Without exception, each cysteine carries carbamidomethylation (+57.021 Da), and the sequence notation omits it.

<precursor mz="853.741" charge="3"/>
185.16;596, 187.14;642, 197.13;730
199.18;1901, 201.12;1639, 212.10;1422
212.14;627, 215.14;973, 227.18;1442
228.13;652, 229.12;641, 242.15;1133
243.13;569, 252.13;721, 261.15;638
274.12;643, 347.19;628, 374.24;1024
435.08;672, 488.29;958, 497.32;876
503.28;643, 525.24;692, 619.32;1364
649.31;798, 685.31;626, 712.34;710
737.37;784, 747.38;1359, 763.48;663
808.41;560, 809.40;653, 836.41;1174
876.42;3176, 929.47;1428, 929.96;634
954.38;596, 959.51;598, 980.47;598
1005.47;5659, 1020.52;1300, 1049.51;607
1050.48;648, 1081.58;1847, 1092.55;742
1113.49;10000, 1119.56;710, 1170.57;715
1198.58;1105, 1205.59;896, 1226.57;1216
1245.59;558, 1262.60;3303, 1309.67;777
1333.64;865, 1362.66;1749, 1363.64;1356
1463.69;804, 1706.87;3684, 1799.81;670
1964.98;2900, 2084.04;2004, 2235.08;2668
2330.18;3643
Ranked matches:
  M[Oxidation]EEIGHVSVDIAGSLEEQMNNLK | 90%
Modifications: oxidation on M1
Calculated monoisotopic mass: 2558.1993 Da
Bond coverage: 10 of 22
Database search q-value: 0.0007
Protein match: Actinin alpha 3b (actn3b, Q8AX99)
Neutral mass: 2558.201 Da
Stretches of unproven order: M1-D10, S14-L15, N21-K23
Peak identities: 242.15 -> internal-IAG | 374.24 -> y3 | 488.29 -> y4 | 619.32 -> y5 | 649.31 -> b12 2+ | 712.34 -> b14-H2O 2+ | 747.38 -> y6 | 876.42 -> y7 | 1005.47 -> y8 | 1113.49 -> b10 | 1198.58 -> a11 | 1205.59 -> y10 | 1226.57 -> b11 | 1245.59 -> y11-NH3 | 1262.60 -> y11 | 1333.64 -> y12

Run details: The sample analysed here came from Danio rerio. Sample conditions: material: regenerating mandible tissue. The proteins were cleaved with trypsin. Instrument = Q Exactive HF. The peak lists were processed by MaxQuant, which moves fragments of known charge to their 1+ m/z.